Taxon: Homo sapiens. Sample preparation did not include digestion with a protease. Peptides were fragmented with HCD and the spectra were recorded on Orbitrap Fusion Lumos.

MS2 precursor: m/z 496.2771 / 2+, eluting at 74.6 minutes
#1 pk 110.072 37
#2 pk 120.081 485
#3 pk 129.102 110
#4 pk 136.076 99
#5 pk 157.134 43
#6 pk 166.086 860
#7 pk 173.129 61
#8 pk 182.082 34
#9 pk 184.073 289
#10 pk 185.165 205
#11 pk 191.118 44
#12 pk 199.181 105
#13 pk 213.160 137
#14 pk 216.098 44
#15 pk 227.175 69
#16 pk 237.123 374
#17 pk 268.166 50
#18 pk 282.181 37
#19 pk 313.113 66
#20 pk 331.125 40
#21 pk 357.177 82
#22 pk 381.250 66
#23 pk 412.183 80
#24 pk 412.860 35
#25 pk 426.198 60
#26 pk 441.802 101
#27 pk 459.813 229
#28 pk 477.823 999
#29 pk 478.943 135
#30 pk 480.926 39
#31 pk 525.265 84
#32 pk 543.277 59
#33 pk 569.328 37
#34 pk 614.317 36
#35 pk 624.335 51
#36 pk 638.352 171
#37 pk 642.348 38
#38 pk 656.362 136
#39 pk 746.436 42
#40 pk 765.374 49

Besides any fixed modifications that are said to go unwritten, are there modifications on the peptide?
The answer is no.

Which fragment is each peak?
imm. F at 120.081, y1 at 166.086, a2 at 185.165, internal II-CO at 199.181, b2 at 213.160, internal QS at 216.098, internal II at 227.175, y2 at 237.123, internal DQS-H2O at 313.113, internal DQS at 331.125, internal IDQ at 357.177, b5 at 569.328, b6-H2O at 638.352, b6 at 656.362

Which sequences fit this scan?
1. VIIDQSVAF, 98%